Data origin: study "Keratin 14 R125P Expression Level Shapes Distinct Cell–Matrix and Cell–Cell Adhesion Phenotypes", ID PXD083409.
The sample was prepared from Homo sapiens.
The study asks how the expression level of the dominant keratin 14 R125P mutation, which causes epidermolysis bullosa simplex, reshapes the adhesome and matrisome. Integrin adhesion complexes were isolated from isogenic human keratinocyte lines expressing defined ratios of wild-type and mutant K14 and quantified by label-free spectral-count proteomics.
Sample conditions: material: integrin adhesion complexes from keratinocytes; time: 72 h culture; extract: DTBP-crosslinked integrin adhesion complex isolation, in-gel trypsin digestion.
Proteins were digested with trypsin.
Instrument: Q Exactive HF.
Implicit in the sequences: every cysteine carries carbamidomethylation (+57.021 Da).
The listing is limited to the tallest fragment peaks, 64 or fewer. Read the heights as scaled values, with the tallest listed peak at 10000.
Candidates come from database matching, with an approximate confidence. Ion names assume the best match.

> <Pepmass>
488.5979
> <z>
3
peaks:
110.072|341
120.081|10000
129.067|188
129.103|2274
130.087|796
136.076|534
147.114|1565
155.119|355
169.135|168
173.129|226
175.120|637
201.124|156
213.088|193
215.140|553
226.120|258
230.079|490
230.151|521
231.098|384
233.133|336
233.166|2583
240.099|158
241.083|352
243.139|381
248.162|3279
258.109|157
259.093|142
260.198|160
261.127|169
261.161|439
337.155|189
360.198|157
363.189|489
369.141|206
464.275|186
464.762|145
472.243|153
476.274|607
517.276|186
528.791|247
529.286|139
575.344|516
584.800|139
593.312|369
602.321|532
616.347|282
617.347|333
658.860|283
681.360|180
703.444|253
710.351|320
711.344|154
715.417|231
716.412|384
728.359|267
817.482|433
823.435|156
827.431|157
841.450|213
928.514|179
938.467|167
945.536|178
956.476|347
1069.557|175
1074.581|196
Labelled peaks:
- y1 +K, 147.11
- y2 +T, 248.16
- y3 +D, 363.19
- y4 +L, 476.27
- y5 +V, 575.34
- y6 +K, 703.44
- y7 +N, 817.48
- y8 +Q, 945.54
- y9 +Q[Deamidated], 1074.58
- y10(2+) +E, 602.32
- y11(2+) +L, 658.86
- b2 +FL, 261.16
- y1-H2O, 129.10
- y1-NH3, 130.09
- y2-H2O, 230.15
- y8-NH3, 928.51
- y8-NH3(2+), 464.76
- y9-H2O(2+), 528.79
- y9-NH3(2+), 529.29
- y10-H2O(2+), 593.31
- a2, 233.17
- int. EQ[Deamidated]-CO, 231.10
- int. EQ[Deamidated]-H2O, 241.08
- int. Q[Deamidated]Q, 258.11
- int. EQ[Deamidated], 259.09
- imm. F, 120.08
Leading candidate: FLEQ[Deamidated]QNKVLDTK - fairly high, 90%; alternatively FLEQQ[Deamidated]NKVLDTK - very low, 10%
These differ only in where the modification sits.
Modifications: deamidation on Q4; Chemical formula: C65H106N16O22; Calculated mass: 1462.7668 Da; Backbone bonds with an ion: 11 of 11; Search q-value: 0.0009